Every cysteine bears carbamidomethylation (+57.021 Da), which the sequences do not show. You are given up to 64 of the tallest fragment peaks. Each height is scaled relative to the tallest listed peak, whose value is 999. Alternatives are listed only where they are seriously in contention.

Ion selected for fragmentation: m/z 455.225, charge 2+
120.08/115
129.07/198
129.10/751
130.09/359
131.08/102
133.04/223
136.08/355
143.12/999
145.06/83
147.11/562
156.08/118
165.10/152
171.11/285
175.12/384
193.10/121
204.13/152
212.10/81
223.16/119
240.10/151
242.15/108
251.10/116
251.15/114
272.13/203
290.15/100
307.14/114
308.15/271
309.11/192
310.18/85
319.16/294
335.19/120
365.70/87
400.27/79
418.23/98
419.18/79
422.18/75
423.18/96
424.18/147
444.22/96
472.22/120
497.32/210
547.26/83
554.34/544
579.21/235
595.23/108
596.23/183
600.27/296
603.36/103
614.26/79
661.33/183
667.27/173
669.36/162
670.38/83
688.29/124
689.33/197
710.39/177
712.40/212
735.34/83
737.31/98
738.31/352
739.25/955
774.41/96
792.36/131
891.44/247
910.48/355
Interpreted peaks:
y1-H2O 129.10
y1 147.11
y1-NH3 130.09
Imm-Y 136.08
b5 600.27
b2 272.13
b4 472.22
a4 444.22
y2 310.18
Rank 1: RN[Deamidated]AEQYK
Probability correct: 0.90
Monoisotopic mass: 908.4352 Da | Matched intensity: 21% | From protein: Myosin-9 (MYH9, P35579) | Protein positions: 1856-1862 | Protein's organism: Homo sapiens | Neutral mass: 908.435 Da | Order not fixed by the main ion series: R1-N2, A3-E4

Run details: The sample comes from Homo sapiens. Sample details: material: laser-microdissected glomeruli (FFPE kidney biopsy). The sample was digested using trypsin.